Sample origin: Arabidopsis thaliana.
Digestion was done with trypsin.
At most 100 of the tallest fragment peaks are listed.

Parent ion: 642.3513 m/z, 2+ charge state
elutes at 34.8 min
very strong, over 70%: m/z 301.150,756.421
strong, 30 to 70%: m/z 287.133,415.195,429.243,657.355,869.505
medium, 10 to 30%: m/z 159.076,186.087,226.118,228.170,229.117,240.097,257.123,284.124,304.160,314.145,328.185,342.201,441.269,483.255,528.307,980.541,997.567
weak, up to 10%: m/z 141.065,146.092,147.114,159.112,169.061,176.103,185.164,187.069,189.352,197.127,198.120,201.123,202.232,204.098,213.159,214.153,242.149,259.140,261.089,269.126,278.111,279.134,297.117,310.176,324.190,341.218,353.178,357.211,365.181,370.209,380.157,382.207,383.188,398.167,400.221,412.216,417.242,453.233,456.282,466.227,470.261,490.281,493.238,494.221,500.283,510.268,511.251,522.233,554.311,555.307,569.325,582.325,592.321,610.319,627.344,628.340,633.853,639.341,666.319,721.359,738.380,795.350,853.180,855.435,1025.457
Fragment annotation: 141.065 b2-18, 159.076 b2, 185.164 internal LV-28, 186.087 y2-18, 187.069 y2-17, 201.123 internal VE-28, 204.098 y2, 213.159 internal LV, 214.153 internal QL-28, 226.118 internal PQ, 228.170 internal VK, 229.117 internal VE, 242.149 internal QL, 257.123 internal QQ, 259.140 a3, 269.126 b3-18, 284.124 y3-17, 287.133 b3, 301.150 y3, 310.176 internal VEV-18, 314.145 internal GQQ, 324.190 internal LVE-18, 328.185 internal VEV, 341.218 internal QLV, 342.201 internal LVE, 357.211 internal EVK, 370.209 internal QQL, 398.167 b4-17, 412.216 y4-17, 415.195 b4, 429.243 y4, 441.269 internal LVEV, 456.282 internal VEVK, 470.261 internal QLVE, 490.281 y9-18(2+), 510.268 b5-18, 511.251 b5-17, 528.307 y5, 554.311 y10-18(2+), 610.319 b6-17, 627.344 b6, 639.341 y6-18, 657.355 y6, 738.380 b7-18, 756.421 y7, 869.505 y8, 980.541 y9-17, 997.567 y9
Suggested sequence: TGQQLVEVKPQG
Confidence: 0.99
Precursor mass error: -0.1 ppm | Share of listed intensity explained: 82% | Cleavages seen: 9 of 11 | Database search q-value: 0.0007 | Observed mass: 1282.688 Da | Termini: one end was not made by the enzyme | Order not fixed by the main ion series: T1-G2, Q11-G12